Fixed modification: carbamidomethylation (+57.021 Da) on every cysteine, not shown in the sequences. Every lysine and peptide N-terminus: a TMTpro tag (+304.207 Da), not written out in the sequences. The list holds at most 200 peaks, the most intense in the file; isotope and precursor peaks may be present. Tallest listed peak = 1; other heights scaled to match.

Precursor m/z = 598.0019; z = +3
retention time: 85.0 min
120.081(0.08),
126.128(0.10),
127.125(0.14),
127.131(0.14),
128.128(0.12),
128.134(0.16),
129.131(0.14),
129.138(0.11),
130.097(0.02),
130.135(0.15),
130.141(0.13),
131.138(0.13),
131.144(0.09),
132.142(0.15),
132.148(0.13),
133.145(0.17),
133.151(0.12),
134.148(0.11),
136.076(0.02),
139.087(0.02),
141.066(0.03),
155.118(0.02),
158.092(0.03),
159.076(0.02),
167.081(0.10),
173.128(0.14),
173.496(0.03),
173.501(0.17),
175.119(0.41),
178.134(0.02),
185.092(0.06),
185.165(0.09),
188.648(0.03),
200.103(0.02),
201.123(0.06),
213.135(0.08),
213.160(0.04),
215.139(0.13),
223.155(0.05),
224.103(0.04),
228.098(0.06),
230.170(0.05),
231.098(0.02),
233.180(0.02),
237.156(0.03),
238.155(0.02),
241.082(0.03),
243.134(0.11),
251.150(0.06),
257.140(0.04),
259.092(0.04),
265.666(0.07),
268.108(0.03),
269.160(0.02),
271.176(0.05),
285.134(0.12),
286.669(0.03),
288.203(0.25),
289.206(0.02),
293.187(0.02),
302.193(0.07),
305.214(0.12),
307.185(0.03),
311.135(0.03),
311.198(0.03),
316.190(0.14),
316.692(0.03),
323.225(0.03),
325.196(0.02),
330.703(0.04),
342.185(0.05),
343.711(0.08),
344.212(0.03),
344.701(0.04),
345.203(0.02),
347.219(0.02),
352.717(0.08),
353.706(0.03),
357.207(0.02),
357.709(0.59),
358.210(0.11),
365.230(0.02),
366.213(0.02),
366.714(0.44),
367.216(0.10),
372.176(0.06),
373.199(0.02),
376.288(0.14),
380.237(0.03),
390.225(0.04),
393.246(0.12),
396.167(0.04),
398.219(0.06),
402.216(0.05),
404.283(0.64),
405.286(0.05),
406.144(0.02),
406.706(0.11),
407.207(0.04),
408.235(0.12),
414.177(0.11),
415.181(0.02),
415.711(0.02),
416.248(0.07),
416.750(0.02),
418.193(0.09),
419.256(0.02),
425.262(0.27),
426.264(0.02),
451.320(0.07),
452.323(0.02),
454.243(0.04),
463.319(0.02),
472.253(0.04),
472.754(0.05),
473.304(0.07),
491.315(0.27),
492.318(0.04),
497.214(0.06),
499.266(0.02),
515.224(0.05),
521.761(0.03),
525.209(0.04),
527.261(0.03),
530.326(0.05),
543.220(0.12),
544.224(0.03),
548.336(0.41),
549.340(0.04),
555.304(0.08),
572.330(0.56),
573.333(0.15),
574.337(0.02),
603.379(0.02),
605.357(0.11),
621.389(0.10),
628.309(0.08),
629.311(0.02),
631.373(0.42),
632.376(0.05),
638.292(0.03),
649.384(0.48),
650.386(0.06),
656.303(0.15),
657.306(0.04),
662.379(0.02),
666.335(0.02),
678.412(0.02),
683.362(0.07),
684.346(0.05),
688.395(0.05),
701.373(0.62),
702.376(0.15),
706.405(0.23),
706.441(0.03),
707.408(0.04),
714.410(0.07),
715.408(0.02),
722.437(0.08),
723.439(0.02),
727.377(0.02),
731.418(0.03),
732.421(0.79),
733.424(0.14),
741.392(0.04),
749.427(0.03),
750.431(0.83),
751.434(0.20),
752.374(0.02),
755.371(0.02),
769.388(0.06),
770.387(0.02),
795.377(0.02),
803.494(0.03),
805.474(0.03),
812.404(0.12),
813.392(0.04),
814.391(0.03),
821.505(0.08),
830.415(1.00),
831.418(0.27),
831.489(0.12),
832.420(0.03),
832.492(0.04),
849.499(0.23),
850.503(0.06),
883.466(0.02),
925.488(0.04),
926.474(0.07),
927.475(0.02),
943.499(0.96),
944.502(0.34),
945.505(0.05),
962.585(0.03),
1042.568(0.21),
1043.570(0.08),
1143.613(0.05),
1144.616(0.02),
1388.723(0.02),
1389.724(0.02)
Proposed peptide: VSGTTVLEEFHIR - near certain, 99%
Modifications: only the fixed ones
Molecular formula: C74[13C]7H131N19[15N]2O24
Theoretical neutral mass: 1790.9851 Da
Precursor mass error: -0.7 ppm
Share of listed intensity explained: 76%
Protein: Muscular LMNA-interacting protein (Mlip, A0A096MK47)
Measured neutral mass: 1790.984 Da
Order not fixed by the main ion series: none
Fragment annotation: {"120.08": "imm. F", "126.13": "reporter ion", "127.13": "reporter ion", "127.13": "reporter ion", "128.13": "reporter ion", "128.13": "reporter ion", "129.13": "reporter ion", "129.14": "reporter ion", "130.14": "reporter ion", "130.14": "reporter ion", "131.14": "reporter ion", "131.14": "reporter ion", "132.14": "reporter ion", "132.15": "reporter ion", "133.15": "reporter ion", "133.15": "reporter ion", "134.15": "reporter ion", "141.07": "GT-H2O internal", "158.09": "y(1)-NH3", "159.08": "GT internal", "173.13": "TV-CO internal", "175.12": "y(1)", "185.17": "VL-CO internal", "201.12": "TV internal", "213.14": "y(3)++", "213.16": "VL internal", "215.14": "LE-CO internal", "223.16": "HI-CO internal", "231.10": "EE-CO internal", "241.08": "EE-H2O internal", "243.13": "LE internal", "251.15": "HI internal", "257.14": "FH-CO internal", "259.09": "EE internal", "271.18": "y(2)-NH3", "285.13": "FH internal", "286.67": "y(4)++", "288.20": "y(2)", "289.21": "y(2) isotope", "305.21": "tag ion", "342.19": "y(5)-H2O++", "372.18": "LEE internal", "376.29": "a(1)", "396.17": "EFH-H2O internal", "398.22": "FHI internal", "404.28": "b(1)", "405.29": "b(1) isotope", "406.71": "y(6)-H2O++", "407.21": "y(6)-H2O++ isotope", "408.24": "y(3)-NH3", "414.18": "EFH internal", "415.18": "EFH internal isotope", "415.71": "y(6)++", "425.26": "y(3)", "426.26": "y(3) isotope", "463.32": "a(2)", "472.25": "y(7)++", "472.75": "y(7)++ isotope", "473.30": "b(2)-H2O", "491.32": "b(2)", "492.32": "b(2) isotope", "527.26": "EFHI internal", "530.33": "b(3)-H2O", "543.22": "EEFH internal", "544.22": "EEFH internal isotope", "548.34": "b(3)", "549.34": "b(3) isotope", "555.30": "y(4)-NH3", "572.33": "y(4)", "573.33": "y(4) isotope", "574.34": "y(4) 2nd isotope", "621.39": "a(4)", "631.37": "b(4)-H2O", "632.38": "b(4)-H2O isotope", "649.38": "b(4)", "650.39": "b(4) isotope", "683.36": "y(5)-H2O", "684.35": "y(5)-NH3", "701.37": "y(5)", "702.38": "y(5) isotope", "722.44": "a(5)", "723.44": "a(5) isotope", "732.42": "b(5)-H2O", "733.42": "b(5)-H2O isotope", "750.43": "b(5)", "751.43": "b(5) isotope", "812.40": "y(6)-H2O", "813.39": "y(6)-NH3", "814.39": "y(6)-NH3 isotope", "821.51": "a(6)", "830.42": "y(6)", "831.42": "y(6) isotope", "831.49": "b(6)-H2O", "832.42": "y(6) 2nd isotope", "832.49": "b(6)-H2O isotope", "849.50": "b(6)", "850.50": "b(6) isotope", "925.49": "y(7)-H2O", "926.47": "y(7)-NH3", "927.48": "y(7)-NH3 isotope", "943.50": "y(7)", "944.50": "y(7) isotope", "945.51": "y(7) 2nd isotope", "962.59": "b(7)", "1042.57": "y(8)", "1043.57": "y(8) isotope", "1143.61": "y(9)", "1144.62": "y(9) isotope", "1388.72": "y(12)", "1389.72": "y(12) isotope"}

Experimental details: Taxonomy: Rattus norvegicus. Digestion enzyme: trypsin. Setup: Orbitrap Fusion, HCD.